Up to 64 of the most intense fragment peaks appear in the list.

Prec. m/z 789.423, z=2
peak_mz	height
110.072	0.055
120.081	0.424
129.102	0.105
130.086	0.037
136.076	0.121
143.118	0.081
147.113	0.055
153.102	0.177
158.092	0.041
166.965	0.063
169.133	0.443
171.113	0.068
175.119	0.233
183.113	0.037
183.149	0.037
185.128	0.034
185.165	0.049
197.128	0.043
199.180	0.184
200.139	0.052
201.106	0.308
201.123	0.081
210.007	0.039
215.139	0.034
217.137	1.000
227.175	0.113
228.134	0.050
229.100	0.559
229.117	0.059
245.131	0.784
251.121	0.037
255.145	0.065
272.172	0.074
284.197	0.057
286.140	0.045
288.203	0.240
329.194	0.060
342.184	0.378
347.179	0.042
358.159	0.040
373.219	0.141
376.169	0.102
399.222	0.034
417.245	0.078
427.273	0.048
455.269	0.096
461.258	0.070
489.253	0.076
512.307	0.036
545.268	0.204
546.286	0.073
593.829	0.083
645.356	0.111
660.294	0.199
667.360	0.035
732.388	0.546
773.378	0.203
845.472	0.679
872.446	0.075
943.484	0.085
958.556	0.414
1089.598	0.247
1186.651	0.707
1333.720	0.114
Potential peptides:
1. IMFPMIISVEEIR (confidence 99%)
Modifications: none
Explained intensity: 73%
Backbone bonds with an ion: 11 of 12
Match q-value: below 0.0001
Protein's organism: Aliivibrio salmonicida
Observed mass: 1576.831 Da
Order not shown by the fragments: I1-M2
Fragment assignments:
a2: 217.137
b2: 245.131
y10: 1186.651
y7: 845.472
int(PM): 229.100
y6: 732.388
immonium F: 120.081
y8: 958.556
int(PMI): 342.184
int(PM-CO): 201.106
y9: 1089.598
y2: 288.203
y1: 175.119
int(II-CO): 199.180
y11: 1333.720
int(II): 227.175
y5: 645.356
int(MFP): 376.169
int(PMII): 455.269
y10++: 593.829
int(IS): 201.123
y3: 417.245
b4: 489.253
y4: 546.286
a4: 461.258
int(VE): 229.117
y1-NH3: 158.092
int(VEE): 358.159
int(IS-H2O): 183.113
y11++: 667.360

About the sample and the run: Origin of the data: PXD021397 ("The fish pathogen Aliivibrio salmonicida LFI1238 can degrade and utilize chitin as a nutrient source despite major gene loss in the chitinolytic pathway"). The sample is from Aliivibrio salmonicida LFI1238. The sample was digested using trypsin. Run on Q Exactive, fragmented with HCD.